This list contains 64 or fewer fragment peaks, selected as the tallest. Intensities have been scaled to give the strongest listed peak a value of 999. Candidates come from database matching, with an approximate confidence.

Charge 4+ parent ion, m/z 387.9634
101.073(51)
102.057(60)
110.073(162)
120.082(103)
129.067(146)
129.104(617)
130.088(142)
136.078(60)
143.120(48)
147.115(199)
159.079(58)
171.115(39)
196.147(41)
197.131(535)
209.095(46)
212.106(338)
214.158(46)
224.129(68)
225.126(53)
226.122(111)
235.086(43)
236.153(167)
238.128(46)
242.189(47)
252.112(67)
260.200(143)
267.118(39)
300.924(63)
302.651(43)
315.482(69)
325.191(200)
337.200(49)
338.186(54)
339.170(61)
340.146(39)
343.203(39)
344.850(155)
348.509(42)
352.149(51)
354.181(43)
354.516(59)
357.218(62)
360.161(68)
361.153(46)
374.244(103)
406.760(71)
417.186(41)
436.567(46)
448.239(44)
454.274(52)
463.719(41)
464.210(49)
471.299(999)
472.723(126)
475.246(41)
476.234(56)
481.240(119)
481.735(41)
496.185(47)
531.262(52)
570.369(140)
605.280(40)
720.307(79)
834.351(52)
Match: QINHEDNKVPNLK
ID confidence: high
Alternative assignments: none
Modifications: none
Elemental formula: C66H109N21O22
Calculated mass: 1547.8056 Da
Mass error: +12.2 ppm
Explained intensity: 73%
Measured neutral mass: 1547.824 Da
Residues whose order the peaks leave open: Q1-I2, N3-D6, N7-K8
Peak assignments:
471.299 y4
129.104 y1-18
197.131 int(VP)
212.106 int(PN)
325.191 int(PNL)
147.115 y1
236.153 y4^2
110.073 immonium H
260.200 y2
130.088 y1-17
570.369 y5
374.244 y3
720.307 b6-17
406.760 y7^2
360.161 b6-18^2
252.112 int(NH)
357.218 y3-17
339.170 b3-17
102.057 immonium E
476.234 b4-17
338.186 b3-18
225.126 b2-17
834.351 b7-17
531.262 b9-17^2
454.274 y4-17
101.073 a1
242.189 y2-18
496.185 int(NHED)
436.567 y11^3
238.128 b4-18^2
214.158 a2
302.651 b5-18^2
417.186 b7-18^2
475.246 b4-18
605.280 b5-17

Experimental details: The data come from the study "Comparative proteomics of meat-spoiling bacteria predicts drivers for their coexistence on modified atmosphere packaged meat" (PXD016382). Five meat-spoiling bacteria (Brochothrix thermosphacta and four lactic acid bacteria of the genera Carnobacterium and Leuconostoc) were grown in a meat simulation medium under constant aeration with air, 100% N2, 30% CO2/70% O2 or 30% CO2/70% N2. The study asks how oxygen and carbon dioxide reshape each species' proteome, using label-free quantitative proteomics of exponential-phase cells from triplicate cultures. Sample details: material: bacterial cells; medium: meat simulation medium; time: exponential growth phase. Digestion protease: trypsin. These are HCD spectra acquired on Q Exactive HF-X.